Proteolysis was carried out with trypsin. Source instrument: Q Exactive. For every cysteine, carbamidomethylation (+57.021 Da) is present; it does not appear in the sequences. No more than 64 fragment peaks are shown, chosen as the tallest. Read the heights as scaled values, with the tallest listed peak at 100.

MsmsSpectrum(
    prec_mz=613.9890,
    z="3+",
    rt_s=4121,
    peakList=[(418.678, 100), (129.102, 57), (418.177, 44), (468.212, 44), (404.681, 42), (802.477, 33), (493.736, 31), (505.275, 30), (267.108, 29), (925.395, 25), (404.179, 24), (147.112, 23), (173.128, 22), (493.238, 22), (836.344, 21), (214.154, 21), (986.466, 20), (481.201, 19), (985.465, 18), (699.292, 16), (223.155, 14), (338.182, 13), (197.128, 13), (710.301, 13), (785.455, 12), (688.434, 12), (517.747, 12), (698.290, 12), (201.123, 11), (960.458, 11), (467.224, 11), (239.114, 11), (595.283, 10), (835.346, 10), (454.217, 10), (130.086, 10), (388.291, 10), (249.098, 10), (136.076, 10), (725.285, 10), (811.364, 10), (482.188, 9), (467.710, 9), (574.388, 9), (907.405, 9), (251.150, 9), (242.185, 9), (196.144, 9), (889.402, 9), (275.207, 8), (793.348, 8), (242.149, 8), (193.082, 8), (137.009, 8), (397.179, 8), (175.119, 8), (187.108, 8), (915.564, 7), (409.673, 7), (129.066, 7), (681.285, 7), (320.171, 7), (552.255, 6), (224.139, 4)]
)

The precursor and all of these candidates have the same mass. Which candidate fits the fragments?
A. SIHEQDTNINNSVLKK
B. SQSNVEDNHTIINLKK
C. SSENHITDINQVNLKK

Answer: A
Matched b and y ions: 13 for A, 3 for B and 3 for C.

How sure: 99%
Peak labels: 129.102 (y1-H2O); 130.086 (y1-NH3); 147.112 (y1); 173.128 (a2); 201.123 (b2); 275.207 (y2); 320.171 (b3-H2O); 338.182 (b3); 388.291 (y3); 397.179 (b7-H2O^2); 467.224 (b4); 574.388 (y5); 595.283 (b5); 688.434 (y6); 785.455 (y7-NH3); 793.348 (b7-H2O); 802.477 (y7); 811.364 (b7); 915.564 (y8); 925.395 (b8)